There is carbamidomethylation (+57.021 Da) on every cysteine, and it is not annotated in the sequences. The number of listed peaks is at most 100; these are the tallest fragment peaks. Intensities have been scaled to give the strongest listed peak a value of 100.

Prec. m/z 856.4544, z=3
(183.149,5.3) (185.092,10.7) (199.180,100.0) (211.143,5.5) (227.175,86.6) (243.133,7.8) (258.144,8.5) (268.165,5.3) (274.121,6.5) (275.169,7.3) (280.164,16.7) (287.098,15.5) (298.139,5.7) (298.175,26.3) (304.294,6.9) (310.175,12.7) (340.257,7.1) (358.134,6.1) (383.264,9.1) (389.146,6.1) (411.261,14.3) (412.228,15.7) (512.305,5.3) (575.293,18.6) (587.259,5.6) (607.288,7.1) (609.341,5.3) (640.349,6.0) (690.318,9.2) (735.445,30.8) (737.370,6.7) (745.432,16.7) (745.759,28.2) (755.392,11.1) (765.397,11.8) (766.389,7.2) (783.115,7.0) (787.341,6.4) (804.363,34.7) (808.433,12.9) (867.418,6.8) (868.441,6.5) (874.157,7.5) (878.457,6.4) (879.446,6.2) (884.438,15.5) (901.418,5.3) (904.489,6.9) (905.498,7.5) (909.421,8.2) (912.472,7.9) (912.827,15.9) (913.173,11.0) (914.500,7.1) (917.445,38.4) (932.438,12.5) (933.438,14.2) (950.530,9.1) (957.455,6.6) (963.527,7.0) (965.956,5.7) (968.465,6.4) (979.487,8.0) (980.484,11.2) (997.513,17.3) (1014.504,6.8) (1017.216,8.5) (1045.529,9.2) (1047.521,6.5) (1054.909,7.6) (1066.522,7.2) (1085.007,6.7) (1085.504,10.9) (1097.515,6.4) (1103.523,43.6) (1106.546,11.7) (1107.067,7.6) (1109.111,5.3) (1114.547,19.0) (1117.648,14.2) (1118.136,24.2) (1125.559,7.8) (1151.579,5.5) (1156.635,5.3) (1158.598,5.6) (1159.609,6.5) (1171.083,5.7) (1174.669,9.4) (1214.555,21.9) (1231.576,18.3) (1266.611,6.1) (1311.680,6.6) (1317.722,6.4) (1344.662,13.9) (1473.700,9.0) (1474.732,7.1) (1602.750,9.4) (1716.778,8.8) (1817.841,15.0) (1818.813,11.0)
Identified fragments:
183.149	internal-LP-CO
185.092	internal-PS
199.180	a2
211.143	internal-LP
227.175	b2
243.133	internal-EI
258.144	y2-NH3
275.169	y2
280.164	internal-LPS-H2O
298.175	internal-LPS
340.257	b3
411.261	internal-ILPS
412.228	y3
512.305	internal-PSLLT
575.293	y4
607.288	y9-H2O^2
690.318	y5
787.341	y6-NH3
804.363	y6
909.421	y14^2
917.445	y7
957.455	y15-NH3^2
965.956	y15^2
1085.504	y8-H2O
1103.523	y8
1114.547	y18^2
1171.083	y19^2
1214.555	y9-NH3
1231.576	y9
1344.662	y10
1473.700	y11
1602.750	y12
1716.778	y13
1817.841	y14
Best match: LILPSLLTNEEIQWLNDYHQK, 99%
Mass error: -0.7 ppm | Intensity explained: 50% | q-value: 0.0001 | Source protein: Creatinase domain-containing protein (TGGT1_261600, S7UYL7) | Organism: Toxoplasma gondii | Measured neutral mass: 2566.341 Da

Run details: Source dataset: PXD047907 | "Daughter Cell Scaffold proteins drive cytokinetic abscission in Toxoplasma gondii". Sample: Toxoplasma gondii GT1. The sample: material: tachyzoites. The proteins had been digested by trypsin. The mass spectrometer was Q Exactive.